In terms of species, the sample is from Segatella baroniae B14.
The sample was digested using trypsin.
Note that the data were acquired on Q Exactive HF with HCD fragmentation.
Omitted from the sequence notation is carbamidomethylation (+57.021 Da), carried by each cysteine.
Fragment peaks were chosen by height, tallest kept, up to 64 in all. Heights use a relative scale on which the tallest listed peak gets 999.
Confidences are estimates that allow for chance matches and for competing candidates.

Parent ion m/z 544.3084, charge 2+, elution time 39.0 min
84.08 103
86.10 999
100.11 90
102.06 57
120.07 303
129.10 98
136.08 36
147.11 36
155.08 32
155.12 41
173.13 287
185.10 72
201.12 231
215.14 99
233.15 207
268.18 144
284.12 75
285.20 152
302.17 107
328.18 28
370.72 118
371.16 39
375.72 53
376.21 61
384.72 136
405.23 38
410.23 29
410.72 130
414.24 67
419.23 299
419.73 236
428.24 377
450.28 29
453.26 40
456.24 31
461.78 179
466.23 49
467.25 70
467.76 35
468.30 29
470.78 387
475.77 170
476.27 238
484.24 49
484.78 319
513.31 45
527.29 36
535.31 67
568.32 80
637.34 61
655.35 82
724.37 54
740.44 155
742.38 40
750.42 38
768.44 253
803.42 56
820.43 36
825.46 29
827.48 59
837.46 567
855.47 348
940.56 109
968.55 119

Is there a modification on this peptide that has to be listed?
No modification to report.

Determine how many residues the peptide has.
It has 10 residues.

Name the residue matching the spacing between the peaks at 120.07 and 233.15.
They sit 113.08 apart, and that matches leucine or isoleucine (L/I) (residue mass 113.08).

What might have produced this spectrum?
KRPGESLSLT
Conf.: 99%

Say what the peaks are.
immonium K-NH3 (84.08) | immonium L/I (86.10) | y1-H2O+ (102.06) | y1+ (120.07) | PG internal (155.08) | SL-CO internal (173.13) | SL internal (201.12) | y2-H2O+ (215.14) | y2+ (233.15) | b2-NH3+ (268.18) | PGE internal (284.12) | b2+ (285.20) | y3-H2O+ (302.17) | b6++ (328.18) | PGES internal (371.16) | b7-H2O++ (375.72) | b7-NH3++ (376.21) | b7++ (384.72) | b8-H2O++ (419.23) | b8-NH3++ (419.73) | b8++ (428.24) | b9-H2O++ (475.77) | b9-NH3++ (476.27) | PGESL internal (484.24) | b9++ (484.78) | b5+ (568.32) | b6-H2O+ (637.34) | b6+ (655.35) | a7+ (740.44) | b7-H2O+ (750.42) | b7+ (768.44) | y8+ (803.42) | a8+ (827.48) | b8-H2O+ (837.46) | b8+ (855.47) | a9+ (940.56) | b9+ (968.55)